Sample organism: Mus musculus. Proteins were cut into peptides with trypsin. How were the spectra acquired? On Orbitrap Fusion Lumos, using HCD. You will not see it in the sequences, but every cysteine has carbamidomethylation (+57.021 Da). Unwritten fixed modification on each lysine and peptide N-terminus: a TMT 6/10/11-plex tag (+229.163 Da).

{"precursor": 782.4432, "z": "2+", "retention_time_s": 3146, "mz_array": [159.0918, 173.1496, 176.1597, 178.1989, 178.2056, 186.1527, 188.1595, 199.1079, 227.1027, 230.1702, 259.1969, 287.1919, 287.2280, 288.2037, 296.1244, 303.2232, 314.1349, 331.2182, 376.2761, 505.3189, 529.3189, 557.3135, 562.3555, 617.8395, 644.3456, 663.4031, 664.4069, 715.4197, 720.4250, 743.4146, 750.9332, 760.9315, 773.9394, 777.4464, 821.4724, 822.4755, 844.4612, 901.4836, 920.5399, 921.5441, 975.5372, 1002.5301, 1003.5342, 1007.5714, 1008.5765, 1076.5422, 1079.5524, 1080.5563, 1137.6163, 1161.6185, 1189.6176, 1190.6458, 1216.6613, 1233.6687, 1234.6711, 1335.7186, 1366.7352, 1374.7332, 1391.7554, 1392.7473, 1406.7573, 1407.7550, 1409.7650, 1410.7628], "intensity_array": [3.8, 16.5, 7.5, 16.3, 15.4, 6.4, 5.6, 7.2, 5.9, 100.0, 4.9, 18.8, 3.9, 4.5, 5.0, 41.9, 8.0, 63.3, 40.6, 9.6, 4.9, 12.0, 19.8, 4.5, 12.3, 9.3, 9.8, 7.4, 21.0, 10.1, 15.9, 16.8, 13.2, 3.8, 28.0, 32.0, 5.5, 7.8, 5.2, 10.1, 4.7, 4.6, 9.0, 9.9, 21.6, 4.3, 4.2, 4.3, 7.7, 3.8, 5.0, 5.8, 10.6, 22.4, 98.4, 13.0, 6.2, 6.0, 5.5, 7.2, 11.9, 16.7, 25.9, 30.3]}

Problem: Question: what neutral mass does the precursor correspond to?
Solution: Computed: 1562.872 Da. Method: (m/z − 1.00728) × 2.

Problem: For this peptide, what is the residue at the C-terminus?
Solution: K (lysine).

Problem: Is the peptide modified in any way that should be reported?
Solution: The answer is no.

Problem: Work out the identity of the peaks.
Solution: 376.2761 = y1, 562.3555 = y2, 663.4031 = y3, 720.4250 = y4, 821.4724 = y5, 920.5399 = y6, 1007.5714 = y7, 1233.6687 = y9, 331.2182 = b1, 557.3135 = b3, 644.3456 = b4, 743.4146 = b5, 844.4612 = b6, 901.4836 = b7, 1002.5301 = b8, 303.2232 = a1, 529.3189 = a3, 715.4197 = a5, 296.1244 = internal PES-18, 314.1349 = internal PES, 159.0918 = immonium W, 230.1702 = intact tag

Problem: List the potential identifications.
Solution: TPESVTGTWK
Match confidence: very strong, 99%
Alternatives: n/a